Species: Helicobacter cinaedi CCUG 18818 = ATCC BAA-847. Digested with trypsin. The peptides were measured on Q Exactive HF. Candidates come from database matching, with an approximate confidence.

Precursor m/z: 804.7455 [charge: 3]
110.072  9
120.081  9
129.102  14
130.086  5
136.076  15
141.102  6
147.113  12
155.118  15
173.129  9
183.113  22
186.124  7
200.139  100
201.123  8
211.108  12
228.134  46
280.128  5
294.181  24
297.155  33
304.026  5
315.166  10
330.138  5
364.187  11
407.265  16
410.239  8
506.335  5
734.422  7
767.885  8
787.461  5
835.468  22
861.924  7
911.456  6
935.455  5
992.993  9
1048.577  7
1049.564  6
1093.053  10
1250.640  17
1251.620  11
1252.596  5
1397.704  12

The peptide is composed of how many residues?
21 residues long.

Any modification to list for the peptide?
No modifications to list.

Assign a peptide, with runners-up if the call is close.
1. NLSLYVTSHFSDNVTNNVLFK, probability 0.99

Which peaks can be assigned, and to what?
y1 147.113, y2 294.181, y3 407.265, y4 506.335, y6 734.422, y7 835.468, y9 1048.577, y11 1250.640, y12 1397.704, y13++ 767.885, y15++ 861.924, y16++ 911.456, y17++ 992.993, y19++ 1093.053, b2 228.134, b3 315.166, y1-H2O 129.102, y1-NH3 130.086, b2-NH3 211.108, b3-H2O 297.155, b4-H2O 410.239, a2 200.139, internal LS-CO 173.129, internal LS-H2O 183.113, internal LS 201.123, internal SLY 364.187, imm H 110.072, imm F 120.081, imm Y 136.076

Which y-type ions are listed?
y1, y2, y3, y4, y6, y7, y9, y11, y12, y13, y15, y16, y17 and y19.

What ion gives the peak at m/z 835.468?
m/z 835.468 is due to y7, that is, the last 7 residues (TNNVLFK), charge 1+.

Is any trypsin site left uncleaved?
None present.